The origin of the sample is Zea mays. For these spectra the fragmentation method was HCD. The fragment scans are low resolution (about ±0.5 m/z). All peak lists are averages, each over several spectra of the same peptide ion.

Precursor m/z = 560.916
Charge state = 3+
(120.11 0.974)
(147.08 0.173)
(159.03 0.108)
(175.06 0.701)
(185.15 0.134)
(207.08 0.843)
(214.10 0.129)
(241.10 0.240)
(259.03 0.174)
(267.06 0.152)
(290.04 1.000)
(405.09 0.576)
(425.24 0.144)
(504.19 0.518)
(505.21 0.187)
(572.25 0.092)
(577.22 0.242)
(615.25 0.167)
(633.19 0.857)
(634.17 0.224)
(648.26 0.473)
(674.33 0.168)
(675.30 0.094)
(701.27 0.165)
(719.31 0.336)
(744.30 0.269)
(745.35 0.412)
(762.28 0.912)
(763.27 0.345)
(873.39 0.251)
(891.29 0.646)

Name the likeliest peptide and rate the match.
1. FESAAAAAAEEEVDDR (0.99)

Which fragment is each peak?
120.11: imm. F, 175.06: y1, 259.03: b2-H2O, 290.04: y2, 405.09: y3, 504.19: y4, 505.21: y4 isotope, 577.22: b6, 633.19: y5, 634.17: y5 isotope, 648.26: b7, 701.27: b8-H2O, 719.31: b8, 744.30: y6-H2O, 762.28: y6, 763.27: y6 isotope, 873.39: y7-H2O, 891.29: y7